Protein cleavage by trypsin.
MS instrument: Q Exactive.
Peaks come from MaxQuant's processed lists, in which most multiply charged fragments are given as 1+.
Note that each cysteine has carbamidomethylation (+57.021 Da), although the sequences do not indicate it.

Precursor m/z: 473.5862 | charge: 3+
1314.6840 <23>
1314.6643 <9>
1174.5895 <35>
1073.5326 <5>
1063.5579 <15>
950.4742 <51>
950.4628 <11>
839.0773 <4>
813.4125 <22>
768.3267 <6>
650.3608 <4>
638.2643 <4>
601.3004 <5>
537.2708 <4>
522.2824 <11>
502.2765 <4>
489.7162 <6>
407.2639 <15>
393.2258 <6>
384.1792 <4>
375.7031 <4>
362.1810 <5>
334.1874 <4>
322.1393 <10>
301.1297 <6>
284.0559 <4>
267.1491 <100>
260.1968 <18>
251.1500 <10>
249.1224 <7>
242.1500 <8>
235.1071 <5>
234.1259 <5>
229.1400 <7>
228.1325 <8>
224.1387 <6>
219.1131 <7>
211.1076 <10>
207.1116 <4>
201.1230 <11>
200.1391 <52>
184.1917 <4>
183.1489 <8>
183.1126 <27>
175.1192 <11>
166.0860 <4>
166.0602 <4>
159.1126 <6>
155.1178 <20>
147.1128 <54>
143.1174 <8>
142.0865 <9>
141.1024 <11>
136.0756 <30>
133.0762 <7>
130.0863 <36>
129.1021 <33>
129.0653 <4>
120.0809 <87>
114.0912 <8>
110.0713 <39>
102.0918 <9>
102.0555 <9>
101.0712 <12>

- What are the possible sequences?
  NLQLHYQDFLK, probability 0.99

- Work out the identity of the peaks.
  120.08 imm F; 147.11 y1; 200.14 a2; 950.47 y7; 110.07 imm H; 130.09 y1-17; 1174.59 y9-17; 129.10 y1-18; 136.08 imm Y; 813.41 y6; 260.20 y2; 1063.56 y8; 407.26 y3; 101.07 imm Q; 251.15 int(LH); 211.11 b2-17; 242.15 int(LQ); 228.13 b2; 301.13 int(HY)

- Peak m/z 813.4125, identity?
  m/z 813.4125 is y6: the last 6 residues (YQDFLK), charge 1+.

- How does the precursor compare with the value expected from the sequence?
  The calculated value is m/z 473.5857, and the resulting error is +1.0 ppm.

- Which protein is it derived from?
  Plectin isoform X1 (plecb, A0A8M9PDC8), residues 2328 to 2338.